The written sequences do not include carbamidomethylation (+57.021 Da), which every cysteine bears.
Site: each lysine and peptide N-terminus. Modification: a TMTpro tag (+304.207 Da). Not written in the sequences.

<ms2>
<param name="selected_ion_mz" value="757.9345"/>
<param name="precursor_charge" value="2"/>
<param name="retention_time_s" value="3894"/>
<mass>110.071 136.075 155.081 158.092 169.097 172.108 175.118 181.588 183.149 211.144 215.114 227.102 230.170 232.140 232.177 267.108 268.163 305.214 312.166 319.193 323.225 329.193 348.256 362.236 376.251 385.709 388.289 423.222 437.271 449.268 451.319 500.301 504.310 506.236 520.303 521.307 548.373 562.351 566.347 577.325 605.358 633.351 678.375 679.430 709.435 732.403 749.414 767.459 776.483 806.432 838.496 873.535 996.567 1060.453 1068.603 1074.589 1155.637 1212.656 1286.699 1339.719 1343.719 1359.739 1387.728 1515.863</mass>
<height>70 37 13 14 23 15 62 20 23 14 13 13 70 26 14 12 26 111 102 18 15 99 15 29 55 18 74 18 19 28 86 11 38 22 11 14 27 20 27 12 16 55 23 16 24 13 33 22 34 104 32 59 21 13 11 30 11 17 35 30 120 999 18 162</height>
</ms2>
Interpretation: GSAGTAGPIGLPGR (almost certain)
PTMs: only the fixed ones
Calculated monoisotopic mass: 1513.8537 Da
Error: +0.5 ppm
Explained intensity: 21%
Backbone bonds with an ion: 10 of 13
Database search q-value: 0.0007
Protein: Collagen alpha-1(XI) chain (Col11a1, Q61245)
Location: 1061-1074
Neutral mass: 1513.854 Da
Order taken from the database: P8-L11
Assignments:
158.092	y1-NH3
175.118	y1
215.114	y2-NH3
232.140	y2
305.214	whole tag
312.166	y3-NH3
329.193	y3
362.236	b1
449.268	b2
520.303	b3
577.325	b4
678.375	b5
709.435	y7
749.414	b6
806.432	b7

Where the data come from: Material from Mus musculus was analysed. The sample: material: chondrocytes; extract: total protein (unenriched); fraction: 04. Digestion was done with trypsin. Which instrument? Orbitrap Fusion Lumos.